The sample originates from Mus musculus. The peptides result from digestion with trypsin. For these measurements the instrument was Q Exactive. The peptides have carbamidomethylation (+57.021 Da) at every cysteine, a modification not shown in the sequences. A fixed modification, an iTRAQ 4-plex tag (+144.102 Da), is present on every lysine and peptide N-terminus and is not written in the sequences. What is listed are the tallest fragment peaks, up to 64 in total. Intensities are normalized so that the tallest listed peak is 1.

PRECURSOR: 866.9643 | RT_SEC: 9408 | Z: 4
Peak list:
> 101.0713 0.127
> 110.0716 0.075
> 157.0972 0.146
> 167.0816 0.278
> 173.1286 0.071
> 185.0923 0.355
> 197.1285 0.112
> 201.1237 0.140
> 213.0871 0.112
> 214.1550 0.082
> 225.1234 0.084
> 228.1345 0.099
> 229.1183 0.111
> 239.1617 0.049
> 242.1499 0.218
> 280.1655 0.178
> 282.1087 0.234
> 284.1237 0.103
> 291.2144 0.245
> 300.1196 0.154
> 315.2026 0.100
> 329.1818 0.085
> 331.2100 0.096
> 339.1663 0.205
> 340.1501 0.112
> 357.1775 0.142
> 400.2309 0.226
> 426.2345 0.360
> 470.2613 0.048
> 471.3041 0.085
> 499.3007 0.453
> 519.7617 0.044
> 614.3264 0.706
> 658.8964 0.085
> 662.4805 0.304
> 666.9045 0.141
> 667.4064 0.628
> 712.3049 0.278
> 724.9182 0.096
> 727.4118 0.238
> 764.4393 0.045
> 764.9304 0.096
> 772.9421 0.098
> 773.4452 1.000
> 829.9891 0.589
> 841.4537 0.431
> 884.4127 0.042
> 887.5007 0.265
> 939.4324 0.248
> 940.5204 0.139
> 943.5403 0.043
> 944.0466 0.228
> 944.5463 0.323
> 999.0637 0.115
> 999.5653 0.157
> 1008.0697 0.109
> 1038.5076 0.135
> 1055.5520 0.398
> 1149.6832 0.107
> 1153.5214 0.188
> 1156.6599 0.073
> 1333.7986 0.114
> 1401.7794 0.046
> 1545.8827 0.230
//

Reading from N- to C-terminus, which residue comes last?
Lysine, symbol K.

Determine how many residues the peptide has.
Peptide length = 27 residues.

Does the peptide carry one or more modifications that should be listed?
Affirmative: phosphorylation on S3.

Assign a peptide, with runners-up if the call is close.
SVS[Phospho]VDLNVDPSLQIDIPDALSERDKVK - 0.95 or S[Phospho]VSVDLNVDPSLQIDIPDALSERDKVK - 0.05
The fragments leave the site open.

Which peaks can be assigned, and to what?
773.4452	y11++
614.3264	b5-H3PO4
667.4064	y9++
829.9891	y12++
499.3007	b4-H3PO4
841.4537	b7-H3PO4
1055.5520	b9-H3PO4
426.2345	internal PSLQ
185.0923	internal PS
944.5463	y14++ isotope
662.4805	y3
167.0816	internal PS-H2O
712.3049	b5
887.5007	y13++
939.4324	b7
291.2144	y1
727.4118	b6-H3PO4
282.1087	internal DPS-H2O
1545.8827	y11
944.0466	y14++
400.2309	b3-H3PO4
242.1499	internal LQ
1153.5214	b9
999.5653	y15-NH3++
300.1196	internal DPS
157.0972	internal PS-CO
357.1775	internal QID
201.1237	internal SL
940.5204	b8-H3PO4
1038.5076	b8
101.0713	Imm-Q
999.0637	y15-H2O++
1333.7986	y9
213.0871	internal DP
229.1183	internal DL
1008.0697	y15++
1149.6832	y7
284.1237	internal PDA
228.1345	internal LN
764.9304	y11-NH3++
724.9182	y10++
331.2100	b2
329.1818	internal SLQ
658.8964	y9-NH3++
214.1550	internal LQ-CO
1156.6599	y18++
173.1286	internal SL-CO
470.2613	internal LQID
764.4393	y11-H2O++

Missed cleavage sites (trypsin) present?
2: after R23 and K25.

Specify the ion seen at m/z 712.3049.
At m/z 712.3049 the ion is b5, which denotes the first 5 residues (SVSVD), charge 1+.